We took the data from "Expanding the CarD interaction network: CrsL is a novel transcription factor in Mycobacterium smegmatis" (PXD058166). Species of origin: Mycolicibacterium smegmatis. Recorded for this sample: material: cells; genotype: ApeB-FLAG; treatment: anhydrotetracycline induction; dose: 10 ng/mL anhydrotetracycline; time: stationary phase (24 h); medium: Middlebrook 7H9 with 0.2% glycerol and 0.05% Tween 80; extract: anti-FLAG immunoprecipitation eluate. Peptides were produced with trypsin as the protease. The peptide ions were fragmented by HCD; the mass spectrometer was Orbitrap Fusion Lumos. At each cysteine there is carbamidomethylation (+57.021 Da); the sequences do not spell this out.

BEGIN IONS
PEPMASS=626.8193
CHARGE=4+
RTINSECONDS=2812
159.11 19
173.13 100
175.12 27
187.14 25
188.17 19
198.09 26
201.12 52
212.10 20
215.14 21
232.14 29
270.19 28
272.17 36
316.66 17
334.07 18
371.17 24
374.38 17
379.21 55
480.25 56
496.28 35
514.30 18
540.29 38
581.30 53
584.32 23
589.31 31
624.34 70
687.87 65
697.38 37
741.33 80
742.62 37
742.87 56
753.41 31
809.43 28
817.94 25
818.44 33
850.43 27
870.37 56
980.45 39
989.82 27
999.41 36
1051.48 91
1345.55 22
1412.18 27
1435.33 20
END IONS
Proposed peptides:
- RLPEQPEKLAETLEECTTFGR 99%
PTMs: only the fixed ones
Chemical formula: C107H174N30O37S
Theoretical neutral mass: 2503.2377 Da
Error: +4.2 ppm
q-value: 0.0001
From protein: Calcium-transporting ATPase CtpE (ctpE, A0R3Y2)
Position in protein: 485-505
Observed mass: 2503.248 Da
Order taken from the database: R1-L2, P3-E4, P6-E7, K8-L13
Interpreted peaks:
- y1+, 175.12
- int(TL-CO), 187.14
- int(TL), 215.14
- y2+, 232.14
- b2+, 270.19
- y6++, 371.17
- y3+, 379.21
- y4+, 480.25
- b4+, 496.28
- y5+, 581.30
- b5+, 624.34
- b12-H2O++, 687.87
- y6+, 741.33
- b13++, 753.41
- b14-NH3++, 809.43
- b14++, 817.94
- b14++ 13C, 818.44
- b7+, 850.43
- y7+, 870.37
- y8+, 999.41